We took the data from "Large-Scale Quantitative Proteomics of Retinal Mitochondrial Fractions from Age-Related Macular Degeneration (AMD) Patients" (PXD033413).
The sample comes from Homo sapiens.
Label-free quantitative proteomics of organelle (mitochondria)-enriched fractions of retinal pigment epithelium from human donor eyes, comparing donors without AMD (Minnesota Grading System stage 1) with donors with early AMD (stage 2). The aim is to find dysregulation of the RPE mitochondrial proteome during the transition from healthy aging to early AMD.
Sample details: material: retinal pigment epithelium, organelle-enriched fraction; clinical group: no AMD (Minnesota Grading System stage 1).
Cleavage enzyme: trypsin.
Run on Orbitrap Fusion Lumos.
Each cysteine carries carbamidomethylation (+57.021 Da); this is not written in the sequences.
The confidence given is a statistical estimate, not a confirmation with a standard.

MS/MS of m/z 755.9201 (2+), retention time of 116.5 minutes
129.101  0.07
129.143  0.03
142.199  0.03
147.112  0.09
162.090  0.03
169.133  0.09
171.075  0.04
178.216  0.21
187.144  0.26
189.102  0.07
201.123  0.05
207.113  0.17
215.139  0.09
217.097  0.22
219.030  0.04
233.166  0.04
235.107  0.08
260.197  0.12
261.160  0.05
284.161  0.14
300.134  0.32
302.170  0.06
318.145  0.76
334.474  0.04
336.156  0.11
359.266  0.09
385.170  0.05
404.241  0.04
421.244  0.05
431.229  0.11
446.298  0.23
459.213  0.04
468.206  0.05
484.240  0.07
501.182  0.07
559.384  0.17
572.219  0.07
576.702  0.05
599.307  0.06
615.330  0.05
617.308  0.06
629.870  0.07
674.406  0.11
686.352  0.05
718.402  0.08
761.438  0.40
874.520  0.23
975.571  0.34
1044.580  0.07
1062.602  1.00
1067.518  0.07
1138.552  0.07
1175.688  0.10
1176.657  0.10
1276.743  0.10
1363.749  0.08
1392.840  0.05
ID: FSTISTLSDISVLK
Estimated confidence: 0.99
Next best: none
Formula: C68H115N15O23; Calculated mass: 1509.8290 Da; Mass error: -2.2 ppm; Share of listed intensity explained: 72%; Bonds covered: 13 of 13; From protein: Protein EFR3 homolog B (EFR3B, Q9Y2G0); Species: Homo sapiens; Neutral mass: 1509.826 Da; Order taken from the database: none
Assigned peaks: 129.101 [y1-H2O], 147.112 [y1], 187.144 [TI-CO internal], 201.123 [IS internal], 207.113 [a2], 215.139 [TI internal], 217.097 [b2-H2O], 235.107 [b2], 260.197 [y2], 284.161 [STI-H2O internal], 302.170 [STI internal], 318.145 [b3-H2O], 336.156 [b3], 359.266 [y3], 431.229 [b4-H2O], 446.298 [y4], 559.384 [y5], 629.870 [y12-H2O++], 674.406 [y6], 761.438 [y7], 874.520 [y8], 975.571 [y9], 1044.580 [y10-H2O], 1062.602 [y10], 1175.688 [y11], 1276.743 [y12], 1363.749 [y13]